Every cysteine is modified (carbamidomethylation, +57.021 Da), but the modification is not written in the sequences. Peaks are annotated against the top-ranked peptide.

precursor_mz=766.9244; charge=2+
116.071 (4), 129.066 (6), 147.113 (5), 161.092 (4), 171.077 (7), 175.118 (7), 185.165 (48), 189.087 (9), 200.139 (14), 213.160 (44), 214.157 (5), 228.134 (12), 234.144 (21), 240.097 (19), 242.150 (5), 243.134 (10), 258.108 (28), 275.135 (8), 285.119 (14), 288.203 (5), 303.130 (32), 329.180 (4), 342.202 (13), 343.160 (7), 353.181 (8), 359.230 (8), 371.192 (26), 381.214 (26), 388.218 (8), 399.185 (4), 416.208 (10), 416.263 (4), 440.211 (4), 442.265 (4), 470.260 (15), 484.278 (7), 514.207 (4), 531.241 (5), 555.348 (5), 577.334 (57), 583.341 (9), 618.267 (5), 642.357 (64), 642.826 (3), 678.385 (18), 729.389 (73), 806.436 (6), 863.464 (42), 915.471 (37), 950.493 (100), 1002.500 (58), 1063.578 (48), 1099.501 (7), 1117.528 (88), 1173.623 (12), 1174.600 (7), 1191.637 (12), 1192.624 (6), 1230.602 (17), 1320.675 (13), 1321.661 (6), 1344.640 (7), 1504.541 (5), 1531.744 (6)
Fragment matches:
950.49: y(9)
577.33: y(5)
185.17: a(2)
1063.58: y(10)
213.16: b(2)
863.46: y(8)
258.11: internal EQ
371.19: internal LEQ
381.21: y(3)
234.14: y(2)
240.10: internal EQ-H2O
678.39: y(6)
470.26: b(4)
342.20: b(3)
1320.68: y(12)
1173.62: y(11)-H2O
1191.64: y(11)
243.13: internal LE
583.34: b(5)
353.18: internal LEQ-H2O
484.28: internal LEQL
1174.60: y(11)-NH3
806.44: y(7)
147.11: y(1)
555.35: a(5)
214.16: internal QL-CO
242.15: internal QL
442.27: a(4)
329.18: internal QLS
Possible peptides:
1. VLEQLSGQTPVFSK (confidence 90%)
Modified residues: none; Chemical formula: C69H113N17O22; Calculated mass: 1531.8246 Da; Mass error: +6.3 ppm; Explained intensity: 53%; Cleavages seen: 11 of 13; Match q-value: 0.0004; Neutral mass: 1531.834 Da

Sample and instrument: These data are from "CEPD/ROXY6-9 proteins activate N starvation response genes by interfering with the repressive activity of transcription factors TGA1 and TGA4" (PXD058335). The sample was sourced from Arabidopsis thaliana. Conditions of this sample: strain: Col-0; material: root; treatment: biotin 150 µM, 1 h; extract: streptavidin pull-down of biotinylated proteins. Digestion protease: trypsin. The instrument in this experiment was Q Exactive HF. Multiply charged fragments may be listed at their singly charged m/z, since the data were charge-deconvoluted.